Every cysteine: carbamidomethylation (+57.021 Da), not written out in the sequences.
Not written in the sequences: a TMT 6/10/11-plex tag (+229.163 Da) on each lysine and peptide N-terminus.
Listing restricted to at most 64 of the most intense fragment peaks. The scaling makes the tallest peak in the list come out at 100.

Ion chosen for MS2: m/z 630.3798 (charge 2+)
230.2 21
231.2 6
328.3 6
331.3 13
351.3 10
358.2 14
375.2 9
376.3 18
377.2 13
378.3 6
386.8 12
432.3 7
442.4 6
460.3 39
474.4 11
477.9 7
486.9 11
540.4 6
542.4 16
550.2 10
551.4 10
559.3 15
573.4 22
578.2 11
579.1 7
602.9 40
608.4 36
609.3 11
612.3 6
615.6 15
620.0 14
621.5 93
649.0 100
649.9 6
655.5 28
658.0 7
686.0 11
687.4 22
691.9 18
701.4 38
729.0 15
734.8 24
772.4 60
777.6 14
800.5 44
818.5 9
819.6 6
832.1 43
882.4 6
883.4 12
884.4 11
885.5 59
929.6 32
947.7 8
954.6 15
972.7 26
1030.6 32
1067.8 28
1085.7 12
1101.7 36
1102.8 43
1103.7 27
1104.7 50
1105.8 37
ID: TELQAISLR - firm
Modified residues: only the fixed ones
Share of listed intensity explained: 41%
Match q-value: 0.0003
Protein match: SNF7 family protein (PAPYR_4146, A0ABQ8UN83)
Residues: 81-89
Organism: Paratrimastix pyriformis
Observed mass: 1258.745 Da
Order taken from the database: none
Fragment assignments:
230.2 21 ?
231.2 6 ?
328.3 6 ?
331.3 13 b1
351.3 10 ?
358.2 14 y3-NH3
375.2 9 y3
376.3 18 ?
377.2 13 ?
378.3 6 ?
386.8 12 ?
432.3 7 a2
442.4 6 b2-H2O
460.3 39 b2
474.4 11 ?
477.9 7 ?
486.9 11 ?
540.4 6 ?
542.4 16 y5-NH3
550.2 10 ?
551.4 10 ?
559.3 15 y5
573.4 22 b3
578.2 11 ?
579.1 7 ?
602.9 40 ?
608.4 36 ?
609.3 11 ?
612.3 6 ?
615.6 15 ?
620.0 14 ?
621.5 93 p-H2O²⁺
649.0 100 ?
649.9 6 ?
655.5 28 ?
658.0 7 ?
686.0 11 ?
687.4 22 y6
691.9 18 ?
701.4 38 b4
729.0 15 ?
734.8 24 ?
772.4 60 b5
777.6 14 ?
800.5 44 y7
818.5 9 ?
819.6 6 ?
832.1 43 ?
882.4 6 ?
883.4 12 ?
884.4 11 ?
885.5 59 b6
929.6 32 y8
947.7 8 ?
954.6 15 b7-H2O
972.7 26 b7
1030.6 32 ?
1067.8 28 b8-H2O
1085.7 12 b8
1101.7 36 ?
1102.8 43 ?
1103.7 27 ?
1104.7 50 ?
1105.8 37 ?

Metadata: Organism(s): Paratrimastix pyriformis. Conditions of this sample: material: cells; tmt channels: differential centrifugation subcellular fractions (LOPIT). The digestion used trypsin. The instrument was Orbitrap Fusion, and the fragmentation method was CID. Fragment masses are of low resolution, good to about 0.5 m/z.